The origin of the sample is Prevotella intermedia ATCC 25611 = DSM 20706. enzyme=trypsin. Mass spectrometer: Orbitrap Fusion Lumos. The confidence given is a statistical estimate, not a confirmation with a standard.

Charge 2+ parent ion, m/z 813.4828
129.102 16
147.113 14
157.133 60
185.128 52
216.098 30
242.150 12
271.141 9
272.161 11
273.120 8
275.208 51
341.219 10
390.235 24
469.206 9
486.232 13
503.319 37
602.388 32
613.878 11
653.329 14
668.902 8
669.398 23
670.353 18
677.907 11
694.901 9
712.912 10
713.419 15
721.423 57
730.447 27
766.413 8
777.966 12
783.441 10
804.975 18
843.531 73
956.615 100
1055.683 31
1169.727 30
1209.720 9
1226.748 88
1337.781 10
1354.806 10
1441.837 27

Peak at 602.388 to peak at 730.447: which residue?
Spacing 128.059 -> glutamine (Q), residue mass 128.059.

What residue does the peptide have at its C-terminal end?
Lysine, written K.

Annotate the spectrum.
  147.113 y1
  275.208 y2
  390.235 y3
  503.319 y4
  602.388 y5
  730.447 y6
  843.531 y7
  956.615 y8
  1055.683 y9
  1169.727 y10
  1226.748 y11
  613.878 y11++
  1354.806 y12
  677.907 y12++
  1441.837 y13
  721.423 y13++
  777.966 y14++
  185.128 b2
  272.161 b3
  670.353 b7
  783.441 b8
  129.102 y1-H2O
  713.419 y6-NH3
  1209.720 y11-NH3
  1337.781 y12-NH3
  668.902 y12-H2O++
  669.398 y12-NH3++
  712.912 y13-NH3++
  653.329 b7-NH3
  766.413 b8-NH3
  157.133 a2
  804.975 precursor-NH3++
  216.098 internal SQ
  242.150 internal LQ
  271.141 internal GNV
  273.120 internal SQG
  341.219 internal LQV

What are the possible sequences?
ALSQGNVILQVLDKK, 0.99

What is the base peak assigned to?
The peak at m/z 956.615 is the ion y8, which here means the last 8 residues (ILQVLDKK), charge 1+.

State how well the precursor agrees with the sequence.
Against the calculated m/z of 813.4829, the error is -0.1 ppm.

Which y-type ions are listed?
y1, y2, y3, y4, y5, y6, y7, y8, y9, y10, y11, y12, y13 and y14.